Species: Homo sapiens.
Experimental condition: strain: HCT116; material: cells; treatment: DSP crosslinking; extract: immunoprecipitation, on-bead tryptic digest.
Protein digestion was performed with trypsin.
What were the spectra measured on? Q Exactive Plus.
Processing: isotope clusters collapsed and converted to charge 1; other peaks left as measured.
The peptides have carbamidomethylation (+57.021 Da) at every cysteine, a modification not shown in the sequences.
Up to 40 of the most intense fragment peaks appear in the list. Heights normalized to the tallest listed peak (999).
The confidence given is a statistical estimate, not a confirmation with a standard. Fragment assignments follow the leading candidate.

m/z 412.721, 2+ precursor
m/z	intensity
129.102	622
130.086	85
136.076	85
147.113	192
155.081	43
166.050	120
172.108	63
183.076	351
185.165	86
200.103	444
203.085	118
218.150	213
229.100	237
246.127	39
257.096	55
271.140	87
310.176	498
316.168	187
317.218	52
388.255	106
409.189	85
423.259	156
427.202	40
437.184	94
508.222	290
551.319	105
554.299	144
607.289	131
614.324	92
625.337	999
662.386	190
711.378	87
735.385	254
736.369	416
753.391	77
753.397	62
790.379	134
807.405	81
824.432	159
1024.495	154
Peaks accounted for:
129.102: y1-H2O
130.086: y1-NH3
136.076: imm. Y
147.113: y1
172.108: a2
183.076: b2-NH3
200.103: b2
203.085: internal AM
271.140: b3
310.176: y2
316.168: internal AMI
423.259: y3
554.299: y4
625.337: y5
736.369: y6-NH3
753.397: y6
824.432: precursor
First choice: AQAMIYK (prob. 0.99)
Modified residues: none | Molecular formula: C37H61N9O10S | Monoisotopic mass: 823.4262 Da | Backbone bonds with an ion: 6 of 6 | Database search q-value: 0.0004 | Taxon: Homo sapiens | Neutral mass: 823.427 Da | Order taken from the database: none